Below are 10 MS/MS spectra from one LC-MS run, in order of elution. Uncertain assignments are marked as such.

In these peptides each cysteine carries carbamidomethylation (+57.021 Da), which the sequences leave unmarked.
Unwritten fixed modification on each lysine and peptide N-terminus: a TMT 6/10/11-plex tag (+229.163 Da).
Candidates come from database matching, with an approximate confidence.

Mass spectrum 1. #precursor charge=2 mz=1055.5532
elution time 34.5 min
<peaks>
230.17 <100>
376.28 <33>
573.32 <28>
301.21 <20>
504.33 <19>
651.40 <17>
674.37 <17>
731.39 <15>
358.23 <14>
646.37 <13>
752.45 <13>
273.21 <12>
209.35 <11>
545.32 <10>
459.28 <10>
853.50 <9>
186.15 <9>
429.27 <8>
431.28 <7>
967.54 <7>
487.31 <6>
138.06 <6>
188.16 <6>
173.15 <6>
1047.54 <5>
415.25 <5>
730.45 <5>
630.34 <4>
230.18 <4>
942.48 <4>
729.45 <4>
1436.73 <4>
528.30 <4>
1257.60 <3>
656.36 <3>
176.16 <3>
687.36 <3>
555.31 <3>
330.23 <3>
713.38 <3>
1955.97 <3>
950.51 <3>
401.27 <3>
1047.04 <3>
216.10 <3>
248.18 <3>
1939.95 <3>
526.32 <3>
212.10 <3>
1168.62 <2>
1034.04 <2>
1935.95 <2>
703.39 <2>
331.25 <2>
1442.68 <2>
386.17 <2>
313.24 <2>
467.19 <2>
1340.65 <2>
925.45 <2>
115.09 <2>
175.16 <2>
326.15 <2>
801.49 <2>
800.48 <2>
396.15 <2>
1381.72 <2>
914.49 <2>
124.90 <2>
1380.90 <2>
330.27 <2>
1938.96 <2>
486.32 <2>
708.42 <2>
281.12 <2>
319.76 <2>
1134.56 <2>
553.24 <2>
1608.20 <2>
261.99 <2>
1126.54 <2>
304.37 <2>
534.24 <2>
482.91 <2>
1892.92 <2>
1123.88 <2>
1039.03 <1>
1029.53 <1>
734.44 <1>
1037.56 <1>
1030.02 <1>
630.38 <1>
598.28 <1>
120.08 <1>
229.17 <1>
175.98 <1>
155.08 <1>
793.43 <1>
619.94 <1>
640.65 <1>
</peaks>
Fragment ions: immonium F (120.08); int GP (155.08); int PN (212.10); int TN (216.10); tag ion (230.17); a1 (273.21); b1 (301.21); int PNN (326.15); a2 (330.23); b2 (358.23); y1 (376.28); a3 (431.28); b3 (459.28); y2-H2O (486.32); y2-NH3 (487.31); y2 (504.33); a4 (545.32); b4-H2O (555.31); b4 (573.32); a5 (646.37); y3 (651.40); b5-H2O (656.36); b5 (674.37); a6 (703.39); b6-H2O (713.38); b6 (731.39); y4-H2O (734.44); y4 (752.45); y5 (853.50); a8 (914.49); b8-NH3 (925.45); b8 (942.48); y6-NH3 (950.51); y6 (967.54); p-NH3²⁺ (1047.04); p-NH3²⁺ isotope (1047.54); b10-NH3 (1126.54); y8 (1168.62); b11 (1257.60); b12-H2O (1340.65); y11 (1436.73); b13-NH3 (1442.68)
Best hit: AGTNTGPNNSNTTFQK
Reliability: secure, 99%
Competing matches: none in contention
Error: +2.9 ppm
Share of listed intensity explained: 72%
Cleavages seen: 13 of 15
Taxon: Homo sapiens
Residues whose order the peaks leave open: P7-N8, N9-S10

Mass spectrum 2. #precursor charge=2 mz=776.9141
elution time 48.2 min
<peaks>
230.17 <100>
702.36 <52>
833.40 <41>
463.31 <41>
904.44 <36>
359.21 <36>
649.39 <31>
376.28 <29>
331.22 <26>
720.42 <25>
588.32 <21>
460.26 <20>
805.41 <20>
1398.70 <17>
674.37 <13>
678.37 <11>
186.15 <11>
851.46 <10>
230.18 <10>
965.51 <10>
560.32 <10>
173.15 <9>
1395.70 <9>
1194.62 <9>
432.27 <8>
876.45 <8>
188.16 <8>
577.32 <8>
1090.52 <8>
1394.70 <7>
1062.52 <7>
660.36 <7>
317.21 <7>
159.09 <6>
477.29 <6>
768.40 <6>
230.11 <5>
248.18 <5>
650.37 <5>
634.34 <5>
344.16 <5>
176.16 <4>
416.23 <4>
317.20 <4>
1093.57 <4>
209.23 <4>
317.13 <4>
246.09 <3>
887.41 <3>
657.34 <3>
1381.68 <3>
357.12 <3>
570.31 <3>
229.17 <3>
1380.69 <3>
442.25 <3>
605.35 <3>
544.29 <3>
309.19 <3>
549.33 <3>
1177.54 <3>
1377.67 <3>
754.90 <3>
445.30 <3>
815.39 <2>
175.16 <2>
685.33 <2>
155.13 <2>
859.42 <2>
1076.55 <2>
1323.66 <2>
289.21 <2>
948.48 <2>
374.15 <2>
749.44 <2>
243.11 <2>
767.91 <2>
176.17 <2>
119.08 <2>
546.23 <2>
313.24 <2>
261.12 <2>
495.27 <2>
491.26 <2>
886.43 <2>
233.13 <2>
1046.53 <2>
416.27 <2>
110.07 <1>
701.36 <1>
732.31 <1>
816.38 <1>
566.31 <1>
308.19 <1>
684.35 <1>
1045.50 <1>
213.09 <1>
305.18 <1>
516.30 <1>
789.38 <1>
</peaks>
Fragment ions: immonium W (159.09); int TQ (230.11); tag ion (230.17); int QN (243.11); int NM (246.09); int NMA (317.13); a1 (331.22); int TQN (344.16); b1 (359.21); int QNM (374.15); y1 (376.28); a2 (432.27); b2-H2O (442.25); y2-H2O (445.30); b2 (460.26); y2 (463.31); a3 (560.32); b3-H2O (570.31); b3 (588.32); y3 (649.39); a4 (674.37); b4-H2O (684.35); b4-NH3 (685.33); b4 (702.36); y4 (720.42); p-H2O²⁺ (767.91); p-NH3²⁺ (768.40); a5 (805.41); b5-H2O (815.39); b5-NH3 (816.38); b5 (833.40); y5 (851.46); a6 (876.45); b6-H2O (886.43); b6-NH3 (887.41); b6 (904.44); y6-NH3 (948.48); y6 (965.51); a7 (1062.52); y7-NH3 (1076.55); b7 (1090.52); y7 (1093.57); b8 (1177.54); y8 (1194.62)
Best hit: ETQNMAWSK
Reliability: secure, 99%
Competing matches: none in contention
Error: +1.0 ppm
Share of listed intensity explained: 74%
Cleavages seen: 8 of 8
Residues whose order the peaks leave open: none

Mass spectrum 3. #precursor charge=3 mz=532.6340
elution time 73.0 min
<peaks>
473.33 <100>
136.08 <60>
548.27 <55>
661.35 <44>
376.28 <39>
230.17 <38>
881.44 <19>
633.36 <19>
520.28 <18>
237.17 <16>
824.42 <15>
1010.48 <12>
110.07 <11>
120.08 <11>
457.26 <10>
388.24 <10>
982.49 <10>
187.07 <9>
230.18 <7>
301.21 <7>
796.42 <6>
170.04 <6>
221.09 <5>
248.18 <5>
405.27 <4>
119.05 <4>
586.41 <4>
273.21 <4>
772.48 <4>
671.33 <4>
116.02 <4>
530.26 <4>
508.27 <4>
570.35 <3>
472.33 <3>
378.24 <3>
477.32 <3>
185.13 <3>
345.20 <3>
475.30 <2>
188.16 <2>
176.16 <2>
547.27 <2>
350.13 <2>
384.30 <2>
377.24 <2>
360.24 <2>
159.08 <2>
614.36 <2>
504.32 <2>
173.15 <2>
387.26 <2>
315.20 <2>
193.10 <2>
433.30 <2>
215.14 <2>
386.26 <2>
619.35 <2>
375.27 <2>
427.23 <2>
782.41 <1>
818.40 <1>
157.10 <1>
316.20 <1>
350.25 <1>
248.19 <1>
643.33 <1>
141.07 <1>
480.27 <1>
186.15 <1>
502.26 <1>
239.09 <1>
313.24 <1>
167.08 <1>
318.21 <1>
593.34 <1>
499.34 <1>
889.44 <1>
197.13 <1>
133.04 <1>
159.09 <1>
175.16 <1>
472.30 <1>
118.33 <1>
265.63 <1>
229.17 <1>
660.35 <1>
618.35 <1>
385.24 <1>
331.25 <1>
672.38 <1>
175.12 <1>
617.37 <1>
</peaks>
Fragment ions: immonium C(cam) (133.04); immonium Y (136.08); int GQ(deam)-CO (159.08); int GQ(deam) (187.07); int YG-CO (193.10); int YG (221.09); tag ion (230.17); y2²⁺ (237.17); a1 (273.21); b1 (301.21); int YGQ(deam) (350.13); a2 (360.24); y1 (376.28); b2 (388.24); y2 (473.33); a3 (520.28); b3-H2O (530.26); b3 (548.27); y3 (586.41); a4 (633.36); b4 (661.35); y5 (772.48); a5 (796.42); b5 (824.42); b6 (881.44); a7 (982.49); b7 (1010.48)
Best hit: ASCLYGQ(deam)LPK
Reliability: secure, 99%
Competing matches: none in contention
Error: +0.4 ppm
Share of listed intensity explained: 76%
Cleavages seen: 9 of 9
Taxon: Homo sapiens
Residues whose order the peaks leave open: none

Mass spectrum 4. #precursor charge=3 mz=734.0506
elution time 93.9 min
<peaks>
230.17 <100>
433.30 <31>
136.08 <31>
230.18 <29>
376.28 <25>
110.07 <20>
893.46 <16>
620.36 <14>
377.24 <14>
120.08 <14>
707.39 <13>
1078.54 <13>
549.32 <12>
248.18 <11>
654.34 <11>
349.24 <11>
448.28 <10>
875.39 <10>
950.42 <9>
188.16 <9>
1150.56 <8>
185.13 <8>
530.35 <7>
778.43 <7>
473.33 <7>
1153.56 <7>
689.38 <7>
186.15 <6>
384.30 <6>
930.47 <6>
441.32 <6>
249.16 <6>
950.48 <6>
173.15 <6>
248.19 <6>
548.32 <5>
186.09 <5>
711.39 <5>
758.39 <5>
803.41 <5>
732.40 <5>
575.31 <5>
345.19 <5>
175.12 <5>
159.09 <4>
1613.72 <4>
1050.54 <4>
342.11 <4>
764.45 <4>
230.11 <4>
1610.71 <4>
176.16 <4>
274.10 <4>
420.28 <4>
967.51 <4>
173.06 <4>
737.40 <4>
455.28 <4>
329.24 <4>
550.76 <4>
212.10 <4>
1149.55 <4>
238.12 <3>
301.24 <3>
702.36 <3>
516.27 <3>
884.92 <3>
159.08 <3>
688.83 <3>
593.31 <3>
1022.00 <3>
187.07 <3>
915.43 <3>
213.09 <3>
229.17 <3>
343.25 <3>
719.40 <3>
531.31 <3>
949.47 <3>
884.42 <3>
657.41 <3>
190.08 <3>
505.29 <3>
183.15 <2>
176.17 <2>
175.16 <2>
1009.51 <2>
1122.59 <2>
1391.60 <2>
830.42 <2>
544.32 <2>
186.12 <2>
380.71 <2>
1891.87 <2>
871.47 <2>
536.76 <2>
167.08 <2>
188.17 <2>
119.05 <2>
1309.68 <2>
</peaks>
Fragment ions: -
Best hit: no confident match

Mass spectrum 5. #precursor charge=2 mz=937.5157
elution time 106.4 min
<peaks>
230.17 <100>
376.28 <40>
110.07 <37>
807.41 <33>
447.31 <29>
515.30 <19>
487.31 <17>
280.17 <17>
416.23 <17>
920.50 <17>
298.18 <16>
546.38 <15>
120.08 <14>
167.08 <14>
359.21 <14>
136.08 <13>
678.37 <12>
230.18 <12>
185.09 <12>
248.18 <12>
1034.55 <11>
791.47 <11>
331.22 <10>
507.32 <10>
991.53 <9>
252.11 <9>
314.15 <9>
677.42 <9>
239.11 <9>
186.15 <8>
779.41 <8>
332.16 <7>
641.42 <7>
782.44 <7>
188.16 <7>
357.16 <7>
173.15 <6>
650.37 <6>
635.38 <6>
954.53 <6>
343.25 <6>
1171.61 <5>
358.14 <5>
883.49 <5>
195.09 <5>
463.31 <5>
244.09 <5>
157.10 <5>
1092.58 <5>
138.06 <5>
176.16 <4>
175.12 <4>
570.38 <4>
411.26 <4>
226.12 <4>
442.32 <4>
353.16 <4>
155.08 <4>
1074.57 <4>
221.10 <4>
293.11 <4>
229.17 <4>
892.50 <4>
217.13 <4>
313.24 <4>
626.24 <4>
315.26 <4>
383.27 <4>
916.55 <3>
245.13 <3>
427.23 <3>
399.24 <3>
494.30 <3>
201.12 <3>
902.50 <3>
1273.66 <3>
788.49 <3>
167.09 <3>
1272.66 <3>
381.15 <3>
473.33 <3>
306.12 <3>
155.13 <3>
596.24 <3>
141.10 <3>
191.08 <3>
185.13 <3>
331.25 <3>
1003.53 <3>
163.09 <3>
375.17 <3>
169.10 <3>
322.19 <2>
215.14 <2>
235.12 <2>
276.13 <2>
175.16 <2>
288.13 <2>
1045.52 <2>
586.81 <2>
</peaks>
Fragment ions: immonium F (120.08); immonium Y (136.08); tag ion (230.17); a1 (331.22); b1 (359.21); y1 (376.28); b2 (416.23); a3 (487.31); y2 (507.32); b3 (515.30); y3 (635.38); a4 (650.37); b4 (678.37); a5 (779.41); y4 (782.44); b5 (807.41); y5 (883.49); a6 (892.50); b6 (920.50); y6 (954.53); b7 (991.53); b8-H2O (1074.57); b8 (1092.58)
Best hit: EGVYELATFQMK
Reliability: secure, 99%
Competing matches: none in contention
Error: +5.7 ppm
Share of listed intensity explained: 45%
Cleavages seen: 11 of 11
Taxon: Homo sapiens
Residues whose order the peaks leave open: none

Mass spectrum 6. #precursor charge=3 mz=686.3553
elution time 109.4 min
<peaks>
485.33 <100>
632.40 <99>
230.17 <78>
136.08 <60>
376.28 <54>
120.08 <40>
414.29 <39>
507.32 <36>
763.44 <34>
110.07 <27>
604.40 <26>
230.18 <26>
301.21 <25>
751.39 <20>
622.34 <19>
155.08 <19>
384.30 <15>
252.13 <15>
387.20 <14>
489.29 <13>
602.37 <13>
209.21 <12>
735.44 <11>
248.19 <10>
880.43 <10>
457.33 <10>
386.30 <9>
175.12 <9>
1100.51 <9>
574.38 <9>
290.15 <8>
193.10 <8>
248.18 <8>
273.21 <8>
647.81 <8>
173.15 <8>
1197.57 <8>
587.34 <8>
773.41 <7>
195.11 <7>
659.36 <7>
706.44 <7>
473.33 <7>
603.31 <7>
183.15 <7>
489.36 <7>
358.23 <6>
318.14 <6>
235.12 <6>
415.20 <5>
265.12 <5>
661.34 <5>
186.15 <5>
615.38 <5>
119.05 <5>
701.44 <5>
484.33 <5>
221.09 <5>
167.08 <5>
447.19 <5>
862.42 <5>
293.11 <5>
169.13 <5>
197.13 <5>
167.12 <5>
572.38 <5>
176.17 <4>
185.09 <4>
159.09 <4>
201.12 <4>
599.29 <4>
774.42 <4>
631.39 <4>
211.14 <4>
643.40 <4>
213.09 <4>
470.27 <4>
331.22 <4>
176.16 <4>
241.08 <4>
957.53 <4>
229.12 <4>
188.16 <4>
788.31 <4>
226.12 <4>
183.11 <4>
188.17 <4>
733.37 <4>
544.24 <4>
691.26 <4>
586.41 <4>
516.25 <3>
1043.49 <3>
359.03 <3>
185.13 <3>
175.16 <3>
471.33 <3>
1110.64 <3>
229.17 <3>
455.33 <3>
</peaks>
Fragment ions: immonium F (120.08); immonium Y (136.08); int PG (155.08); int PP-CO (167.12); int LA (185.13); int GY-CO (193.10); int PP (195.11); int GY (221.09); tag ion (230.17); int PPG (252.13); int YE-CO (265.12); a1 (273.21); int YE (293.11); b1 (301.21); int PGY (318.14); y1 (376.28); a2 (386.30); b2 (414.29); int PPGY (415.20); int PGYE (447.19); a3 (457.33); b3 (485.33); y2 (507.32); int PPGYE (544.24); y8²⁺ (599.29); a4 (604.40); y3 (622.34); b4 (632.40); y9²⁺ (647.81); int PGYEED (691.26); y4-H2O (733.37); a5 (735.44); y4 (751.39); b5 (763.44); y5-H2O (862.42); y5 (880.43); y6 (1043.49); y7 (1100.51); y8 (1197.57)
Best hit: ALAFMPPGYEEDMK
Reliability: secure, 99%
Competing matches: none in contention
Error: +1.2 ppm
Share of listed intensity explained: 67%
Cleavages seen: 13 of 13
Taxon: Homo sapiens
Residues whose order the peaks leave open: none

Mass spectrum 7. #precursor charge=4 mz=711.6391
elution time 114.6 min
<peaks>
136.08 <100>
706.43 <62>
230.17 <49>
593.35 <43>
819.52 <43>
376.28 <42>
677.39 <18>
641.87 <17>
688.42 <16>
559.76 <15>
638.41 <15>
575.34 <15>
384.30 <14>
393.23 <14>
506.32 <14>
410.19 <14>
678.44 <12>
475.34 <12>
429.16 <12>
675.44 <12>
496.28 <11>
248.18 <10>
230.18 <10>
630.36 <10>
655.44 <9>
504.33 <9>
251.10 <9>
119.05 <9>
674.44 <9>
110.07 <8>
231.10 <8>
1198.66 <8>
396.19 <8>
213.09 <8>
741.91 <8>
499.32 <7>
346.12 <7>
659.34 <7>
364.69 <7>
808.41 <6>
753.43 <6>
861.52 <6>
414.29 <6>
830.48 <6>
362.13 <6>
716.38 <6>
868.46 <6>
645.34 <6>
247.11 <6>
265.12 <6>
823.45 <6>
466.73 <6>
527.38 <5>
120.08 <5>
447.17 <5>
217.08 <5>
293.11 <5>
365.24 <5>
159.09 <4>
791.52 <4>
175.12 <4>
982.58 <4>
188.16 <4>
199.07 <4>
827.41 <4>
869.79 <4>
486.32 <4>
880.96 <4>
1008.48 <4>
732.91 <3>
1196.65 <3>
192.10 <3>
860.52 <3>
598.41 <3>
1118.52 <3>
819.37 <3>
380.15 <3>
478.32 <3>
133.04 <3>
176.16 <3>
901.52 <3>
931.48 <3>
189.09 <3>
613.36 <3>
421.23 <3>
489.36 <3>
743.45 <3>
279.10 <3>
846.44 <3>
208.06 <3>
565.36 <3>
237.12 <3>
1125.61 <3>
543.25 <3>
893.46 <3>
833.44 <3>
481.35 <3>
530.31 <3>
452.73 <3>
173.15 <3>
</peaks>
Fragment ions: immonium Y (136.08); int TN(deam)-CO (189.09); int TN(deam)-H2O (199.07); int TN(deam) (217.08); tag ion (230.17); int YT-CO (237.12); int YT-H2O (247.11); int N(deam)Y-CO (251.10); int YT (265.12); int N(deam)Y (279.10); int YE (293.11); int YTN(deam)-H2O (362.13); a1 (365.24); y1 (376.28); int YTN(deam) (380.15); b1 (393.23); y2 (475.34); a2 (478.32); int AGK (486.32); b2 (506.32); int GKD (530.31); a3 (565.36); b3-H2O (575.34); b3 (593.35); y6²⁺ (613.36); y3 (638.41); y7²⁺ (641.87); int GKDD (645.34); y8²⁺ (677.39); a4 (678.44); b4-H2O (688.42); b4 (706.43); y9-H2O²⁺ (732.91); y9²⁺ (741.91); y4 (753.43); a5 (791.52); b5 (819.52); y10²⁺ (823.45); y5 (868.46); y11²⁺ (880.96); y12²⁺ (931.48); b6 (982.58); b8 (1198.66)
Best hit: YISLIYTN(deam)YEAGKDDYVK
Reliability: secure, 99%
Competing matches: none in contention
Error: +0.8 ppm
Share of listed intensity explained: 64%
Cleavages seen: 17 of 17
Taxon: Homo sapiens
Residues whose order the peaks leave open: none

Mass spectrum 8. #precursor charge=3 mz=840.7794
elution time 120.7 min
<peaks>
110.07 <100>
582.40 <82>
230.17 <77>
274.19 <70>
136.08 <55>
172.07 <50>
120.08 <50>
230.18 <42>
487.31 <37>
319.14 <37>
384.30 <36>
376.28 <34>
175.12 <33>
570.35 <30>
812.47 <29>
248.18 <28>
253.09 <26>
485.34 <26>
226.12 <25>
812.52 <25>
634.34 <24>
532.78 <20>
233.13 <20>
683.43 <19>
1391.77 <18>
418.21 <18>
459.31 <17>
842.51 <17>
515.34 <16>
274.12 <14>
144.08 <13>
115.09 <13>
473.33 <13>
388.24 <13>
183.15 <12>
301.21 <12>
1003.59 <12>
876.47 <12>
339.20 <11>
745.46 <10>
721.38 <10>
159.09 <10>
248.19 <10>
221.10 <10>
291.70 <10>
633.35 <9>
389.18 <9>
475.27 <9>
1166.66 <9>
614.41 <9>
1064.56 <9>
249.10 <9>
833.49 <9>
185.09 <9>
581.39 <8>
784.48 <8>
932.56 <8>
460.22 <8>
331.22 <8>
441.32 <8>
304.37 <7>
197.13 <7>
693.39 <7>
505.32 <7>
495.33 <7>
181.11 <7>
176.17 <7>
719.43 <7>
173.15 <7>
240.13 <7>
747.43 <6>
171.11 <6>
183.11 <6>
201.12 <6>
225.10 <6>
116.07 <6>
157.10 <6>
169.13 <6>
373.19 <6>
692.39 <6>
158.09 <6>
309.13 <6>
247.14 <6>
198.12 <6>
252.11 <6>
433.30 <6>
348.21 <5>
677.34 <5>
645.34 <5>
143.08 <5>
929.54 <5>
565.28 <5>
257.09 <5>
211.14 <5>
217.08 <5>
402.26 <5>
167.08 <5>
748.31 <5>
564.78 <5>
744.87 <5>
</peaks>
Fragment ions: immonium H (110.07); immonium F (120.08); immonium Y (136.08); y1-NH3 (158.09); y1 (175.12); tag ion (230.17); y2 (274.19); b1 (301.21); b2 (388.24); int PQY (389.18); a3 (459.31); int PQYA (460.22); b3 (487.31); b8²⁺ (564.78); b8²⁺ isotope (565.28); b4-CH4SO (570.35); b4 (634.34); b10²⁺ (677.34); b5-CH4SO (683.43); a5 (719.43); b5 (747.43); b6-CH4SO (812.47); y7 (833.49); b6 (876.47); y8 (932.56); y9 (1003.59); b8-CH4SO (1064.56); y10 (1166.66); y12 (1391.77)
Best hit: ASVM(ox)LEHDPQYAVILAFDVR selected as M+1
Reliability: secure, 99%
Competing matches: none in contention
Share of listed intensity explained: 43%
Cleavages seen: 13 of 19
Taxon: Homo sapiens
Residues whose order the peaks leave open: H7-D8, P9-Q10, I14-D18

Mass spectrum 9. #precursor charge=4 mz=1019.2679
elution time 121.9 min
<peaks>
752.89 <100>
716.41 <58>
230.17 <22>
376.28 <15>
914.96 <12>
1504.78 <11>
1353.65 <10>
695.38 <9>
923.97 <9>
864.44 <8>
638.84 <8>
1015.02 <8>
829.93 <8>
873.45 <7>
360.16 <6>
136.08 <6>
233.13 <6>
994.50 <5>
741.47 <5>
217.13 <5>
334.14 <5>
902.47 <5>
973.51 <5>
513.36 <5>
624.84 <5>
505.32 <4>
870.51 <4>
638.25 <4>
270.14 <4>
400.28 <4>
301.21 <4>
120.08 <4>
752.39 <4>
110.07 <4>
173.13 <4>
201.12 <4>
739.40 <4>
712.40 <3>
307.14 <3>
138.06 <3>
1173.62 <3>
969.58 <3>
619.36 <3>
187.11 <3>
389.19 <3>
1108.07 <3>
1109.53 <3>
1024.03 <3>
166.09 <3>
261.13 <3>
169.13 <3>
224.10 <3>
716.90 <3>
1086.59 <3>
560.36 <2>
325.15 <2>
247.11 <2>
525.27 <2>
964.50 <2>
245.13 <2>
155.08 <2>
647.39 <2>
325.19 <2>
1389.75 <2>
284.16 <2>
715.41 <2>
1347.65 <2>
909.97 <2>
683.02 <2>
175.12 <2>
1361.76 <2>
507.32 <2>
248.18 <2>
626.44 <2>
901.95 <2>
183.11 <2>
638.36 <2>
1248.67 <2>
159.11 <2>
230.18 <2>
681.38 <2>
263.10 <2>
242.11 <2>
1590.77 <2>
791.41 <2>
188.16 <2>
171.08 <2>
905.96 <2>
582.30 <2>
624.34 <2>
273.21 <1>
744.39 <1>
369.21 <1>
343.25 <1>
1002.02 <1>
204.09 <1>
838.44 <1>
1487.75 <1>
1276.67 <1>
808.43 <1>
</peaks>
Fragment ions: immonium F (120.08); immonium Y (136.08); int PG (155.08); int VS-CO (159.11); int TV-CO (173.13); int TV-H2O (183.11); int VS (187.11); int TV (201.12); int PF-CO (217.13); int PGS-H2O (224.10); tag ion (230.17); int M(ox)L-CO (233.13); int PGS (242.11); int PF (245.13); int VM(ox) (247.11); int M(ox)L (261.13); int FD (263.10); int SVM(ox) (334.14); int PFD (360.16); y1 (376.28); int M(ox)LQ (389.19); y2 (505.32); a2 (525.27); b8²⁺ (582.30); y3 (619.36); a3 (624.34); int PFDYD (638.25); b9²⁺ (638.84); b10²⁺ (695.38); y4 (716.41); b11-NH3²⁺ (744.39); b11²⁺ (752.89); b4-NH3 (791.41); b4 (808.43); b13²⁺ (829.93); b14-H2O²⁺ (864.44); b14²⁺ (873.45); b15-H2O²⁺ (914.96); b15²⁺ (923.97); b16-H2O²⁺ (964.50); b16²⁺ (973.51); y6 (994.50); b17-H2O²⁺ (1015.02); b17²⁺ (1024.03); b19-H2O²⁺ (1108.07); y7 (1109.53); a9 (1248.67); b9 (1276.67); y9 (1353.65); a10 (1361.76); b10 (1389.75); b11-NH3 (1487.75); b11 (1504.78)
Best hit: YCVRPNSGIIDPGSTVTVSVM(ox)LQPFDYDPNEK selected as M+1
Reliability: secure, 98%
Competing matches: none in contention
Share of listed intensity explained: 76%
Cleavages seen: 17 of 31
Taxon: Homo sapiens
Residues whose order the peaks leave open: Y1-R4, P5-G8, P12-G13, V18-Q23, P24-F25, Y27-D28

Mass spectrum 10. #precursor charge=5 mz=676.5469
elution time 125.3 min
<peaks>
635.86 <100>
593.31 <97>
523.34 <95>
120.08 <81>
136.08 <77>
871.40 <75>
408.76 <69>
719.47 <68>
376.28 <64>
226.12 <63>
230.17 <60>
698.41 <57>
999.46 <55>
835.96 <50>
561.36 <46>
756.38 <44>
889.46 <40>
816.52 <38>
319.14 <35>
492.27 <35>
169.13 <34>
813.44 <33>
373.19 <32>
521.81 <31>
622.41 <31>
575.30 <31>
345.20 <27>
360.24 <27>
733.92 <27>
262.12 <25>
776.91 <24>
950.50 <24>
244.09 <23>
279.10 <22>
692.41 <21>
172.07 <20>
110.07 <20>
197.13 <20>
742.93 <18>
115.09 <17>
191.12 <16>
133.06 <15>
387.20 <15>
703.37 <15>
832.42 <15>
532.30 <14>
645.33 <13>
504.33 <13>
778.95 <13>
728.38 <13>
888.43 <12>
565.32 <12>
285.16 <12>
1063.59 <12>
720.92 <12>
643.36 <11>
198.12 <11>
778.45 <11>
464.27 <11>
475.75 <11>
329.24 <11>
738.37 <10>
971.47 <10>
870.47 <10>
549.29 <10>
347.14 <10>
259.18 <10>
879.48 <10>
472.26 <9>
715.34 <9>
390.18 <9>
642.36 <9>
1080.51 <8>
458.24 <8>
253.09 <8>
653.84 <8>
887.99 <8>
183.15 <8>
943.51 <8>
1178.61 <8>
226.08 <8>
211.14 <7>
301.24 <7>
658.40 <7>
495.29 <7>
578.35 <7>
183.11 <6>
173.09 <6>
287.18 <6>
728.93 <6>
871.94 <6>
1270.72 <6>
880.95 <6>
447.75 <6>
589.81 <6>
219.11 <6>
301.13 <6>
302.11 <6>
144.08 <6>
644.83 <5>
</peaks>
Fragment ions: immonium H (110.07); immonium F (120.08); immonium Y (136.08); int NG-CO (144.08); int NG (172.07); int LP-CO (183.15); int AF-CO (191.12); int PQ-CO (198.12); int LP (211.14); int AF (219.11); int PQ (226.12); tag ion (230.17); int DQ (244.09); int HD (253.09); int FN (262.12); int YD (279.10); int NGL (285.16); int FNG (319.14); b1 (345.20); int PQF (373.19); y1 (376.28); int AFNG (390.18); a2 (464.27); int PQFV (472.26); y6²⁺ (475.75); b2 (492.27); y2 (504.33); y7²⁺ (532.30); y3 (561.36); a3 (565.32); b3-H2O (575.30); y8²⁺ (589.81); b3 (593.31); y9-H2O²⁺ (644.83); y9-NH3²⁺ (645.33); y9²⁺ (653.84); y4 (698.41); y10²⁺ (703.37); int PQFVQD (715.34); a4 (728.38); b4-H2O (738.37); b4 (756.38); y11²⁺ (776.91); y5 (813.44); y12-NH3²⁺ (832.42); b5 (871.40); y13-NH3²⁺ (880.95); y13²⁺ (889.46); y6 (950.50); a6 (971.47); b6 (999.46); y7 (1063.59); b7-H2O (1080.51); y8 (1178.61)
Best hit: DFTYDQVAFNGLPQFVQDLHDHGQK selected as M+1
Reliability: probable, 95%
Competing matches: none in contention
Share of listed intensity explained: 60%
Cleavages seen: 18 of 24
Taxon: Homo sapiens
Residues whose order the peaks leave open: V7-L12, P13-Q14

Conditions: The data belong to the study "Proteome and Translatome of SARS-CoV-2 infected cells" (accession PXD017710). Origin (species): Homo sapiens. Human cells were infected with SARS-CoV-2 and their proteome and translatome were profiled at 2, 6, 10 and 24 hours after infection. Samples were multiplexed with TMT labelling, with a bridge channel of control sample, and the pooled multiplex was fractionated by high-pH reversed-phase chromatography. Sample details: run type: fraction series; material: cells; fraction: 5. Digestion: trypsin. Mass spectrometer Q Exactive HF, fragmentation HCD.